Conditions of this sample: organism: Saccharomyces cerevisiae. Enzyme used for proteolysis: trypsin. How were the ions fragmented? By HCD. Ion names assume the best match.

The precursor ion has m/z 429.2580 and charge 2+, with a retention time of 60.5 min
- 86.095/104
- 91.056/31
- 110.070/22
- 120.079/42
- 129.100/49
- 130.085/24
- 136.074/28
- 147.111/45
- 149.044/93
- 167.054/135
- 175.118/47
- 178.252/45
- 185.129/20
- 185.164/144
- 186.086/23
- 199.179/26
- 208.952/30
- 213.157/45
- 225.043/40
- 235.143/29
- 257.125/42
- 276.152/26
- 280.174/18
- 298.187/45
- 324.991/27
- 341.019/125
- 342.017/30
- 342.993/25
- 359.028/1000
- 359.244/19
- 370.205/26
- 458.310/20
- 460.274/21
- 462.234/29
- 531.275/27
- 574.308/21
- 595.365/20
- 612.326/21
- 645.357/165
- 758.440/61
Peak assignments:
147.111	y1 +K
276.152	y2 +E
460.274	y4 +AL
574.308	y5 +N
645.357	y6 +A
758.440	y7 +L
213.157	b2 +VL
129.100	y1-H2O
130.085	y1-NH3
185.164	a2
370.205	int(LANA)
86.095	imm L/I
Candidate sequences: {"VLANALEK": "99%"}
Theoretical neutral mass: 856.5018 Da | Matched intensity: 26% | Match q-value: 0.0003